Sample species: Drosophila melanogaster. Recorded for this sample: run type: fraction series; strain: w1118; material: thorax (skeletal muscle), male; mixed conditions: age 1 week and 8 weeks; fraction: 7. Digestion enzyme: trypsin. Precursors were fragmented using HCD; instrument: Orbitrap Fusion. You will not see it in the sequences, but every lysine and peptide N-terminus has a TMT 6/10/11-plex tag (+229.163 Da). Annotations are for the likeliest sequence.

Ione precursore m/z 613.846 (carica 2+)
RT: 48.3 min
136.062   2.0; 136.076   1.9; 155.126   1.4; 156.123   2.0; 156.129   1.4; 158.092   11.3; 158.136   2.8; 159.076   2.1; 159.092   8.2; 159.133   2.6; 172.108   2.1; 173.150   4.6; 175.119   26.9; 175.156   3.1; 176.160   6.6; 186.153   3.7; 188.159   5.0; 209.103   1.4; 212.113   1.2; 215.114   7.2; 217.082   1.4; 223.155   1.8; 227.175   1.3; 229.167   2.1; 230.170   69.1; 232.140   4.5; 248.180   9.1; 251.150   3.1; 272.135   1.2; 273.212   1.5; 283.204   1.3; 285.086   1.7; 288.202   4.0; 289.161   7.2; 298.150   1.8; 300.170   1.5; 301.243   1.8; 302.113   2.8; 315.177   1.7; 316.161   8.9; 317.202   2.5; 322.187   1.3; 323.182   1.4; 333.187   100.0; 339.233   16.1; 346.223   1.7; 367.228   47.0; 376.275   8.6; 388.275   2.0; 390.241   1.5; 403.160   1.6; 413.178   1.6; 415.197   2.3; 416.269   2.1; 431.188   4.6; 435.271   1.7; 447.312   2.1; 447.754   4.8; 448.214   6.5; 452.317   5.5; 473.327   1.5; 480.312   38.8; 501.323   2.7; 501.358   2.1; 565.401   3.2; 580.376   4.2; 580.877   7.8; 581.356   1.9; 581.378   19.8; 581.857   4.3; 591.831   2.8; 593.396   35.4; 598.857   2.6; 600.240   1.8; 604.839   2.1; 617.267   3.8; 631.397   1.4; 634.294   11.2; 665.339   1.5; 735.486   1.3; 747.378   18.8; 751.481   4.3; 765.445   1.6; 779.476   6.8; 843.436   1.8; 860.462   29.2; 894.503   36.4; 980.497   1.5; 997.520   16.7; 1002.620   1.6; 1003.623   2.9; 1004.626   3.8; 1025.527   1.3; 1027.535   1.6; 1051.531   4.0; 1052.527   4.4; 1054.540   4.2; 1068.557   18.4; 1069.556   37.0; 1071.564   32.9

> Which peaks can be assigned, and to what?
175.12 y(1), 232.14 y(2), 333.19 y(3), 448.21 y(4), 634.29 y(5), 747.38 y(6), 860.46 y(7), 367.23 b(1), 480.31 b(2), 593.40 b(3), 779.48 b(4), 390.24 b(4)++, 894.50 b(5), 447.75 b(5)++, 158.09 y(1)-NH3, 215.11 y(2)-NH3, 315.18 y(3)-H2O, 316.16 y(3)-NH3, 431.19 y(4)-NH3, 617.27 y(5)-NH3, 843.44 y(7)-NH3, 339.23 a(1), 452.32 a(2), 565.40 a(3), 751.48 a(4), 604.84 p-H2O++, 159.08 internal-TG, 217.08 internal-DT, 227.18 internal-LL, 300.17 internal-LW, 302.11 internal-WD, 403.16 internal-WDT, 415.20 internal-LWD, 159.09 Imm-W, 230.17 cleaved tag

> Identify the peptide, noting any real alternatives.
HLLWDTGR (very high)

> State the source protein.
RH04289p (SdhC, Q8MYW1), residues 136 to 143.